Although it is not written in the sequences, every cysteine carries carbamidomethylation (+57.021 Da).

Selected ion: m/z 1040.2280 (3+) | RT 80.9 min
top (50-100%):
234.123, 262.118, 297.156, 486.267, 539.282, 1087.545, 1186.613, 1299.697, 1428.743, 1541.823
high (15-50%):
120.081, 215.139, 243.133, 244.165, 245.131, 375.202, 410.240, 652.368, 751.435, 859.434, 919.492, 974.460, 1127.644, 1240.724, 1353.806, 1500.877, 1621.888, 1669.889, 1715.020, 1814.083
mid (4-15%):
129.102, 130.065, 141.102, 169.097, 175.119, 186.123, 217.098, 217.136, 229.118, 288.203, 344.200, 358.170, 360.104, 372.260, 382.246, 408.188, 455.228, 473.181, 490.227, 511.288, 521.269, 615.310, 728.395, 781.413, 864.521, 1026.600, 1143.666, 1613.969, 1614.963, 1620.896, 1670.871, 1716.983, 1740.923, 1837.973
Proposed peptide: NFLDENVSDATVVTLFLLTNANELLKPK
Certainty: 90%
Competing matches: none close
Chemical formula: C141H228N34O45
Matched intensity: 31%
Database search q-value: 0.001
Measured neutral mass: 3117.662 Da
Residues whose order the peaks leave open: N1-F2, E5-V12, N20-L25, P27-K28
Fragment assignments: y2 (244.165), y3 (372.260), y9 (1026.600), y10 (1127.644), y11 (1240.724), y12 (1353.806), y13 (1500.877), y14 (1613.969), y15 (1715.020), y16 (1814.083), b2 (262.118), b3 (375.202), b4 (490.227), y1-H2O (129.102), a2 (234.123), immonium F (120.081), y14 13C (1614.963)

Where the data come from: Recorded for this sample: organism: Metallosphaera javensis; material: whole cells; treatment: none (host monoculture). Cleaved with trypsin. The fragmentation method was HCD, and the measurements were made on Orbitrap Exploris 480.